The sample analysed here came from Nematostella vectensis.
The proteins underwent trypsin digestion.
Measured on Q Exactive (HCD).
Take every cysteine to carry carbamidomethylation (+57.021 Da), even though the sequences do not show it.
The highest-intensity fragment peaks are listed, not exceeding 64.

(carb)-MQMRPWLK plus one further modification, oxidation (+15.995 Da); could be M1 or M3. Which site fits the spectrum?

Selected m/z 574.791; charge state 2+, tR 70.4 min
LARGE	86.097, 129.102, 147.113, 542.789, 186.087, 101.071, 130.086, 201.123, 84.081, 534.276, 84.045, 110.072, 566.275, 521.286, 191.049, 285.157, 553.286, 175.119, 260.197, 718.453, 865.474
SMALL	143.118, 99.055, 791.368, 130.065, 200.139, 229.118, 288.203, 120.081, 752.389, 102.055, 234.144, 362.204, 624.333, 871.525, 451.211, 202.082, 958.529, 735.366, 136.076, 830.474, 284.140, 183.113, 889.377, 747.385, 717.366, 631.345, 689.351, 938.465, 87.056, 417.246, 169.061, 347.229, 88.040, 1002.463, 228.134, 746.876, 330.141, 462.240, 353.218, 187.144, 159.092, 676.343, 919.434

Placement on M1 fits b1 at 191.049, y6 at 830.474 and y7 at 958.529; placement on M3 does not. Position of the modification: M1. Written out: (carb)-M(ox)QMRPWLK.

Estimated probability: 0.90
Annotated peaks: {"L/I immonium": 86.10, "y1-H2O": 129.10, "y1": 147.11, "parent-CH4SO²⁺": 542.79, "Q immonium": 101.07, "y1-NH3": 130.09, "K-NH3 immonium": 84.08, "Q-NH3 immonium": 84.05, "parent-NH3²⁺": 566.28, "b1": 191.05, "y2": 260.20, "y7": 958.53, "y6": 830.47, "b6": 889.38, "b7-CH4SO": 938.47, "b7": 1002.46, "W immonium": 159.09}